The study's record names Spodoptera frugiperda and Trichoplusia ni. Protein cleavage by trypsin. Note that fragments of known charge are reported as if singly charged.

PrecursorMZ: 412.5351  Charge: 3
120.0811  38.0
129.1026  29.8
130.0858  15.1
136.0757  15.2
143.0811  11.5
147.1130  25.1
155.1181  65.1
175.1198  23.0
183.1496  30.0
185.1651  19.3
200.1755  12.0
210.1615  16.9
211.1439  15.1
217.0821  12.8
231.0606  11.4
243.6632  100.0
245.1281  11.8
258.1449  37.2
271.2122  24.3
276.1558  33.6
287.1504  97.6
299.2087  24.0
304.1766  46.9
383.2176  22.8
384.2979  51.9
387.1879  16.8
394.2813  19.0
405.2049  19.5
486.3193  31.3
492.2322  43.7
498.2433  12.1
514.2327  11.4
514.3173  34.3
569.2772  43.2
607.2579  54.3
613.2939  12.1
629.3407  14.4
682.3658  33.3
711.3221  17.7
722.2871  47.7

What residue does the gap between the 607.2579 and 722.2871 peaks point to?
Observed 115.0292, residue mass 115.0269, matched to asparagine (N) with deamidation.

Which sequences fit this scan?
FRPLN[Deamidated]DSEEK
P(correct): 99%

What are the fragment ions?
y1 +K 147.1130, y2 +E 276.1558, y3 +E 405.2049, y4 +S 492.2322, y5 +D 607.2579, y6 +N[Deamidated] 722.2871, b2 +FR 304.1766, b4 +PL 514.3173, b5 +N[Deamidated] 629.3407, y1-H2O 129.1026, y1-NH3 130.0858, y2-H2O 258.1449, y3-H2O 387.1879, b2-NH3 287.1504, b3-H2O 383.2176, a4 486.3193, internal-PL-CO 183.1496, internal-PL 211.1439, internal-SE 217.0821, internal-N[Deamidated]D 231.0606, immonium F 120.0811

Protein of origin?
Kinesin-like protein (LOC118266680, A0A9R0EI14, Spodoptera frugiperda), residues 19 to 28; the same sequence is also encoded elsewhere (other genes: 2).

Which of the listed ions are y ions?
y1, y2, y3, y4, y5 and y6.